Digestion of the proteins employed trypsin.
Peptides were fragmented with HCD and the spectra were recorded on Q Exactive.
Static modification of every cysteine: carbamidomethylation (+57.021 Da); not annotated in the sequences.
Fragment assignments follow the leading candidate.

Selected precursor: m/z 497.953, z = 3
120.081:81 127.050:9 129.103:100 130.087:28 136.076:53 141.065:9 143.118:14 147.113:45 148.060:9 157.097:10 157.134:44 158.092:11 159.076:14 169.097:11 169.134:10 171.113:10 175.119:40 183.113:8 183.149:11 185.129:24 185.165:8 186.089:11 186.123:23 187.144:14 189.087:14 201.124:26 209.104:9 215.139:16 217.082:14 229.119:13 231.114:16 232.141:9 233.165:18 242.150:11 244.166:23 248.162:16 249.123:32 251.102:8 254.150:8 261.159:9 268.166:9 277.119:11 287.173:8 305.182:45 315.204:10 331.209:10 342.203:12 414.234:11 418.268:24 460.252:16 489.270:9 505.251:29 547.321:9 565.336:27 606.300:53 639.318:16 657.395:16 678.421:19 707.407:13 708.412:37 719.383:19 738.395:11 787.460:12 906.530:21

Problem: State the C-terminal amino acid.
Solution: Lysine, written K.

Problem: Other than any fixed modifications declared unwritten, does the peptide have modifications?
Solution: No modification to report.

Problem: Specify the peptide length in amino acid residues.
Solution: A total of 14 residues.

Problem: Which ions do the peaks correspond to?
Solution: 147.113 y1 +K | 248.162 y2 +T | 305.182 y3 +G | 418.268 y4 +I | 565.336 y5 +F | 678.421 y6 +L | 906.530 y8 +DI | 185.129 b2 +IA | 129.103 y1-H2O | 130.087 y1-NH3 | 287.173 y3-H2O | 201.124 y4-NH3++ | 547.321 y5-H2O | 254.150 b3-H2O | 157.134 a2 | 244.166 a3 | 342.203 int(DIL) | 414.234 int(GKDI) | 489.270 int(DILF) | 120.081 immonium F

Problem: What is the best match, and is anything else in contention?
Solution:
1) IASEGKDILFIGTK | high

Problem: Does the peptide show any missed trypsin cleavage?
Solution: Cleavage was missed after K6, for a total of 1.

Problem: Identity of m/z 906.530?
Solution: mz=906.530; ion=y8; description=the last 8 residues (DILFIGTK), charge 1+

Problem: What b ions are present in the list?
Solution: b2.

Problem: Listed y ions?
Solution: y1, y2, y3, y4, y5, y6 and y8.